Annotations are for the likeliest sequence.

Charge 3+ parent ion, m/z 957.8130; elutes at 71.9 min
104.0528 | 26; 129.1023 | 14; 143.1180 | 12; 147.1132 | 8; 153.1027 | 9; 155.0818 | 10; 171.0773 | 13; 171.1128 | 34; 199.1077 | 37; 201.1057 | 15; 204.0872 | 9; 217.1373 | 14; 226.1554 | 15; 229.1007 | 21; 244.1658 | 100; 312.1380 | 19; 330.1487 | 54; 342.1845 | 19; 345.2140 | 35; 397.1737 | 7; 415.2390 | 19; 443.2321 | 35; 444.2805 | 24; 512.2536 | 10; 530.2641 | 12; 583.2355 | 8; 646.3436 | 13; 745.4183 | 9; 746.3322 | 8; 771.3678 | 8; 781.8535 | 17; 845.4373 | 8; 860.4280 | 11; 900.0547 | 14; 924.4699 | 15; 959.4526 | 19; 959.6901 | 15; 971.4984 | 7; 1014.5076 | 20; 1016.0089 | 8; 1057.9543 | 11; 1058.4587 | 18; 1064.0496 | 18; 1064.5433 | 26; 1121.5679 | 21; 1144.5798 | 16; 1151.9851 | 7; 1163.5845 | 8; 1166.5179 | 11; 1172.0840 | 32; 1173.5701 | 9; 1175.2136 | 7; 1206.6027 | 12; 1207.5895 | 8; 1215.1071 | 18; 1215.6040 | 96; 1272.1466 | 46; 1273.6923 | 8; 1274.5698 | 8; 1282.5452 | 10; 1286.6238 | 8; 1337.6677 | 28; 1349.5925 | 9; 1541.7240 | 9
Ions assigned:
m/z 147.1132: y1 +K
m/z 244.1658: y2 +P
m/z 345.2140: y3 +T
m/z 444.2805: y4 +V
m/z 646.3436: y6 +SD
m/z 745.4183: y7 +V
m/z 1215.1071: y23++
m/z 199.1077: b2 +TP
m/z 330.1487: b3 +M
m/z 443.2321: b4 +L
m/z 530.2641: b5 +S
m/z 746.3322: b7 +TD
m/z 129.1023: y1-H2O
m/z 226.1554: y2-H2O
m/z 1206.6027: y23-NH3++
m/z 312.1380: b3-H2O
m/z 512.2536: b5-H2O
m/z 171.1128: a2
m/z 415.2390: a4
m/z 342.1845: internal PML
m/z 104.0528: immonium M
Best hit: TPMLSTDVSTAREPEIGNLNVSDVTPK
Match confidence: 0.90
PTMs: none | Formula: C121H203N33O45S | Mass error: -5.6 ppm | Cleavages seen: 11 of 26 | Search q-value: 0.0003 | Protein's organism: Mus musculus | Stretches of unproven order: T1-P2, T6-D7, V8-N20, S22-D23

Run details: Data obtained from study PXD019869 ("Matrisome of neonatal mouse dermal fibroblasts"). The material is from Mus musculus. Conditions of this sample: material: extracellular matrix deposited by neonatal dermal fibroblasts; genotype: wild type; extract: decellularized matrix, urea solubilized, deglycosylated, Lys-C/trypsin digest. The digesting enzyme was trypsin. These spectra were measured on LTQ Orbitrap Velos.